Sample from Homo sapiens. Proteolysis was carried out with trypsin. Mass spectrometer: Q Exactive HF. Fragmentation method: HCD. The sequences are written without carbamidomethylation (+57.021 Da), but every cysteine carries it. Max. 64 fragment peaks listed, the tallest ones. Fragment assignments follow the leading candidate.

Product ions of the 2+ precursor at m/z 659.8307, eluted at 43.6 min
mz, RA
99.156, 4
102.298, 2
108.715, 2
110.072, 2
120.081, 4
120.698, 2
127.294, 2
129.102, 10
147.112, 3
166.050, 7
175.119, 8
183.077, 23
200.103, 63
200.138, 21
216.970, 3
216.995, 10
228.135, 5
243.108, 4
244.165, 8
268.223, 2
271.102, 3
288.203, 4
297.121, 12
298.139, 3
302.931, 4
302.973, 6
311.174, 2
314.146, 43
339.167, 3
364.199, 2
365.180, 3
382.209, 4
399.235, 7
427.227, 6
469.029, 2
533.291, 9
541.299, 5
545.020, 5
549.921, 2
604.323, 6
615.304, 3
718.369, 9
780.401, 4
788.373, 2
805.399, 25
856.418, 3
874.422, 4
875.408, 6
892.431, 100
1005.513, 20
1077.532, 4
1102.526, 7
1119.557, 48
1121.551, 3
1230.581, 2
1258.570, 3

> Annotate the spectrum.
y1 (175.12), b2-NH3 (183.08), b2 (200.10), internal-NI-CO (200.14), internal-NI (228.14), internal-QN (243.11), y2 (288.20), b3-NH3 (297.12), b3 (314.15), a4 (399.24), b4 (427.23), y4 (533.29), y5 (604.32), y11-H2O++ (615.30), y6 (718.37), y7-NH3 (788.37), y7 (805.40), y8-H2O (874.42), y8-NH3 (875.41), y8 (892.43), y9 (1005.51), y10-NH3 (1102.53), y10 (1119.56), y11-NH3 (1230.58)

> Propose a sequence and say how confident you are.
AQNISSNANMLR (99%)